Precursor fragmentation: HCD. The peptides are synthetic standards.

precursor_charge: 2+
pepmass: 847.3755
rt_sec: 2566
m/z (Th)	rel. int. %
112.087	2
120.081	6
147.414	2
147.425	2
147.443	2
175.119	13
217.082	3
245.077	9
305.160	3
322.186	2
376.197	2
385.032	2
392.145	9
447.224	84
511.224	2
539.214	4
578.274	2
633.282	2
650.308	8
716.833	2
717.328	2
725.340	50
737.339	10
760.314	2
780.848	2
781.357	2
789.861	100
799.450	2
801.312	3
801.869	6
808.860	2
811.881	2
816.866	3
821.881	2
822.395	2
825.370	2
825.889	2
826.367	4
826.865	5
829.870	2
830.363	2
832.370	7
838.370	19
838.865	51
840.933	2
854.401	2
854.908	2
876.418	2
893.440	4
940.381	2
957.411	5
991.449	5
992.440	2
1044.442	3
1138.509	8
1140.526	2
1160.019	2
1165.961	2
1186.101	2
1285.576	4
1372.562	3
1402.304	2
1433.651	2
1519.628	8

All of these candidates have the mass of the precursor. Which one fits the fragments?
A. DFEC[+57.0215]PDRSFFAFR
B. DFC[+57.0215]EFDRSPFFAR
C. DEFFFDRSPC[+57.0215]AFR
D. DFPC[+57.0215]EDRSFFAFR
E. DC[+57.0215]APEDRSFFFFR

Choice C, DEFFFDRSPC[+57.0215]AFR.

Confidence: confident
Fragment annotation: R-NH3 immonium 112.087, F immonium 120.081, y1+ 175.119, a2+ 217.082, b2+ 245.077, y2-NH3+ 305.160, y2+ 322.186, y3-NH3+ 376.197, b3+ 392.145, y7++ 447.224, b4+ 539.214, y9++ 578.274, y5-NH3+ 633.282, y5+ 650.308, y11-NH3++ 716.833, y11-NH3++ isotope 717.328, y11++ 725.340, y6+ 737.339, b12++ 760.314, y12++ 789.861, b6+ 801.312, p-H2O++ 838.370, p-NH3++ 838.865, y7-NH3+ 876.418, y7+ 893.440, b7-NH3+ 940.381, b7+ 957.411, y8-NH3+ 991.449, b8+ 1044.442, y9-NH3+ 1138.509, y10-NH3+ 1285.576, b11+ 1372.562, b12+ 1519.628